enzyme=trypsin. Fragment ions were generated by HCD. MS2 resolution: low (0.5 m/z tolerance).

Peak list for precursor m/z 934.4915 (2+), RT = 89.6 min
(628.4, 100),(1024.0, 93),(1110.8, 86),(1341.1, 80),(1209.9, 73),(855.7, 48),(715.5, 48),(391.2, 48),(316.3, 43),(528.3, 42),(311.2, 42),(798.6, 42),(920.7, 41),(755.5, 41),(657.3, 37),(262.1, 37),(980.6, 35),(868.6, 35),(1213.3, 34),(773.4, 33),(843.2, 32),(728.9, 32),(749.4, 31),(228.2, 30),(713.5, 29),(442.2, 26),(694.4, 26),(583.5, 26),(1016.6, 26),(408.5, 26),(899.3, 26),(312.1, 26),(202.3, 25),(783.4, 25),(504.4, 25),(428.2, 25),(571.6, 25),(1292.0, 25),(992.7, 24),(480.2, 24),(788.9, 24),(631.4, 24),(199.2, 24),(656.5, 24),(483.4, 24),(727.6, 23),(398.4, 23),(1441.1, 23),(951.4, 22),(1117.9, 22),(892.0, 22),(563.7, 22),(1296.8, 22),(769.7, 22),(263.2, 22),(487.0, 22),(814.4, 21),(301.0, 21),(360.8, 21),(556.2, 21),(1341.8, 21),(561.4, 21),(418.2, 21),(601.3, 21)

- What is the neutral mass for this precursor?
  Evaluating 2 × (m/z − 1.00728) gives 1866.968 Da.

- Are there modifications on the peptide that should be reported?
  Yes; carbamidomethylation on C16.

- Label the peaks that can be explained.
  y5+ (628.4) | y6+ (727.6) | y7+ (798.6) | y9+ (1024.0) | y10+ (1110.8) | y10++ (556.2) | y11+ (1209.9) | y12+ (1341.1) | b3+ (316.3) | b5+ (528.3) | a6+ (631.4)

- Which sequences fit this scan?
  SLDLVMVSPQAVPPVC(+57.02)R
How sure: 0.99

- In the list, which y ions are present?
  y5, y6, y7, y9, y10, y11 and y12.